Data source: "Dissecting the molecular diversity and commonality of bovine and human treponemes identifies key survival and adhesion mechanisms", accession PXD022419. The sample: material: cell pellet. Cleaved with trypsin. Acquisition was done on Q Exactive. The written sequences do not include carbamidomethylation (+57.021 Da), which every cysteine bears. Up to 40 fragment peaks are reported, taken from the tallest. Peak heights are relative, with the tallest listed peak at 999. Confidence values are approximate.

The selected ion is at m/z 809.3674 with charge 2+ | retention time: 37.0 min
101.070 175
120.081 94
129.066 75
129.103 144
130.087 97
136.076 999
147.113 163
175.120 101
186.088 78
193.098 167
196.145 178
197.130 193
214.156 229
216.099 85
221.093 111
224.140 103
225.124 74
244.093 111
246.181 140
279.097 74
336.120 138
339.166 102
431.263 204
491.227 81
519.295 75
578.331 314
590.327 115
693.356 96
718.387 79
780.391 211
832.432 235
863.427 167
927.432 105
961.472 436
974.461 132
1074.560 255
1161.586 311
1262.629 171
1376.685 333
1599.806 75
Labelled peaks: {"y_1 +K": 147.11, "y_2 +V": 246.18, "y_4 +GQ": 431.26, "y_5 +F": 578.33, "y_6 +D": 693.36, "y_7 +S": 780.39, "y_8 +M(ox)": 927.43, "y_1-NH3": 130.09, "y_8-CH4SO": 863.43, "a_2": 129.10, "internal GYD": 336.12, "imm. Q": 101.07, "imm. F": 120.08, "imm. Y": 136.08}
Proposed sequence: VGYDQQM(ox)SDFGQVK
ID confidence: 0.99
Formula: C69H104N18O25S
Calculated monoisotopic mass: 1616.7141 Da
Precursor error: +3.8 ppm
Share of listed intensity explained: 43%
Bonds covered: 7 of 13
Likely also present: QLNTSIENQASSVAR (2+, m/z 809.42): y_1 175.12, y_6 590.33, y_7 718.39, y_8 832.43, y_9 961.47, y_10 1074.56, y_11 1161.59, y_12 1262.63, y_13 1376.69